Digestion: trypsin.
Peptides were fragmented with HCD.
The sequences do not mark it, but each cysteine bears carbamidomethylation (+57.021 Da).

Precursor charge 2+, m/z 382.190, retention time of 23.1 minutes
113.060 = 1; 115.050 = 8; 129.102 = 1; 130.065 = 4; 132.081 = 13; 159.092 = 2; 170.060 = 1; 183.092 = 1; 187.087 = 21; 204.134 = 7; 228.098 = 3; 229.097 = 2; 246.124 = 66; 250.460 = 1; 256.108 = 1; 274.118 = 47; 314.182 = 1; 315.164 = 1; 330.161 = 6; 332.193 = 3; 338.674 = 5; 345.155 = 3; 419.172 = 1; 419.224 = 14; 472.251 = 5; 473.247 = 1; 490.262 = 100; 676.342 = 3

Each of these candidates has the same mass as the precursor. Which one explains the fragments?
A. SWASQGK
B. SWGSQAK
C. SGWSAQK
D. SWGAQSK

A, i.e. SWASQGK.

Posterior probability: 0.99
Identified fragments:
* 129.102 = y1-H2O
* 159.092 = imm. W
* 204.134 = y2
* 246.124 = a2
* 256.108 = b2-H2O
* 274.118 = b2
* 314.182 = y3-H2O
* 315.164 = y3-NH3
* 330.161 = y6-NH3++
* 332.193 = y3
* 338.674 = y6++
* 345.155 = b3
* 419.224 = y4
* 472.251 = y5-H2O
* 490.262 = y5
* 676.342 = y6